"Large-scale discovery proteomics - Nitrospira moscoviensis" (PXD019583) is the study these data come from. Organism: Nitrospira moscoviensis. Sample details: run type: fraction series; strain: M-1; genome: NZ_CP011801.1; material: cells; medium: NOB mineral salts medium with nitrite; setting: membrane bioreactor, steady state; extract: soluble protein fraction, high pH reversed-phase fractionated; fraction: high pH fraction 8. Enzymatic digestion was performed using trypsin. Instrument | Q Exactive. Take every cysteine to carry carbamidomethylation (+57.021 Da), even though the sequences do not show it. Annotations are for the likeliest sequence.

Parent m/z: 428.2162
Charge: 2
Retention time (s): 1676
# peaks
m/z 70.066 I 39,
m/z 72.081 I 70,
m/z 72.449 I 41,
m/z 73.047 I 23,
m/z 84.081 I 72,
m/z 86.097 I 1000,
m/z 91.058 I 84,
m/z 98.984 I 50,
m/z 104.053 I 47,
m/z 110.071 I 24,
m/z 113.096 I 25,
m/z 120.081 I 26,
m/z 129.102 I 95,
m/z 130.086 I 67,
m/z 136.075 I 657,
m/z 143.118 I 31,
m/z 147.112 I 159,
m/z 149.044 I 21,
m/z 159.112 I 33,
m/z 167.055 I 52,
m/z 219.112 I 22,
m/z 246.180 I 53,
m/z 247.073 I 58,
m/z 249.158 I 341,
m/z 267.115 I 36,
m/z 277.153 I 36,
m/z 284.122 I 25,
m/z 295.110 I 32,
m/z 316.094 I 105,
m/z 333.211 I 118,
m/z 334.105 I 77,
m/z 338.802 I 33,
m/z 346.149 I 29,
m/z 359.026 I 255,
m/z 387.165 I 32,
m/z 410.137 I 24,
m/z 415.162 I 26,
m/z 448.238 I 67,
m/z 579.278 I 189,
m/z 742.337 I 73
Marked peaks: y1 +K (147.112) | y2 +V (246.180) | y3 +S (333.211) | y4 +D (448.238) | y5 +M (579.278) | y6 +Y (742.337) | b2 +LY (277.153) | y1-H2O (129.102) | y1-NH3 (130.086) | a2 (249.158) | int(MD) (247.073) | int(YM-CO) (267.115) | int(YM) (295.110) | int(MDS-H2O) (316.094) | int(MDS) (334.105) | int(YMD) (410.137) | imm. V (72.081) | imm. K-NH3 (84.081) | imm. L/I (86.097) | imm. M (104.053) | imm. Y (136.075)
Candidate peptides: {"LYMDSVK": "firm, 99%"}
Mods: none
Precursor error: -3.4 ppm
Bond coverage: 6 of 6
Taxon: Nitrospira moscoviensis
Precursor neutral mass: 854.418 Da